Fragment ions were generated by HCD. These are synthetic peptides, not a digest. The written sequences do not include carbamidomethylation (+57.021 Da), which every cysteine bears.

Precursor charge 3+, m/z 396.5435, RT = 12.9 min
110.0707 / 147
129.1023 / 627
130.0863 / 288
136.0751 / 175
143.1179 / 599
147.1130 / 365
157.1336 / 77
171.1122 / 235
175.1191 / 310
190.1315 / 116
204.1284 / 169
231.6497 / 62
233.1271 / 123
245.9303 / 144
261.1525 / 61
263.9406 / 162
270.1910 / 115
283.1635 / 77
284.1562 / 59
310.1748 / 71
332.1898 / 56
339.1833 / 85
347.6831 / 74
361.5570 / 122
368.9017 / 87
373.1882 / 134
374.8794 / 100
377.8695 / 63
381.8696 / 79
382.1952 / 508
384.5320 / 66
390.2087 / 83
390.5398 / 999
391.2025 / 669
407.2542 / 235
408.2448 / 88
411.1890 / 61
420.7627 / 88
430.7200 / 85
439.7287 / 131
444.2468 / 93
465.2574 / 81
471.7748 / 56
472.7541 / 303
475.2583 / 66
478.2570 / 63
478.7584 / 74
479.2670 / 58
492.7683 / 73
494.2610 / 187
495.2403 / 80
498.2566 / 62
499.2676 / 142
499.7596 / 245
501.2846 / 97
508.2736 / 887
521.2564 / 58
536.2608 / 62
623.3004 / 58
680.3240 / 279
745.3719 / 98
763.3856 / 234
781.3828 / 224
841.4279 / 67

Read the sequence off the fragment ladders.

The neutral mass is 1186.609 Da for the 3+ precursor at m/z 396.5435.

Start at 19.018 (water plus a proton) and follow the y series from the C-terminus:
y1 147.1130: +128.0952 = K
y2 310.1748: +163.0618 = Y
y4 494.2610: +184.0862 = a gap consistent with P + S
y5 623.3004: +129.0394 = E
y6 680.3240: +57.0236 = G
What is left from the last y ion to MH+: 507.29 = a stretch of undetermined residues

In the b series, reading runs from the N-terminus and begins at a proton (1.007):
b2 270.1910: +269.1837 = a gap consistent with L/I + R
b3 407.2542: +137.0632 = H
b 781.3828: +374.1286 = a stretch of undetermined residues
(MH+ - H2O) less the final b ion: 388.22 = a stretch of undetermined residues

From b 407.2542, y 680.3240 and the neutral mass: 101.05 = T
From b 781.3828, y 494.2610 and the neutral mass: 87.02 = S
From b 781.3828, y 310.1748 and the neutral mass: 97.07 = P

Sequence with mass gaps: <269.1837>HTGESPYK.

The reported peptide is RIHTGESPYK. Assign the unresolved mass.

Gap 269.1837 -> RI (269.185)
Peptide mass: 1186.609 Da (calculated).

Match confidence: 99%
What each peak is: y1 +K (147.1130), y2 +Y (310.1748), y4 +SP (494.2610), y5 +E (623.3004), y6 +G (680.3240), b2 +RI (270.1910), b3 +H (407.2542), b3^2 (204.1284), b5^2 +TG (283.1635), b6^2 +E (347.6831), b7 +S (781.3828), b7^2 (391.2025), b8^2 +P (439.7287), b9^2 +Y (521.2564), y1-H2O (129.1023), y1-NH3 (130.0863), y3-NH3 (390.2087), b7-H2O (763.3856), b7-H2O^2 (382.1952), b8-H2O^2 (430.7200), parent-H2O^3 (390.5398), imm H (110.0707), imm Y (136.0751)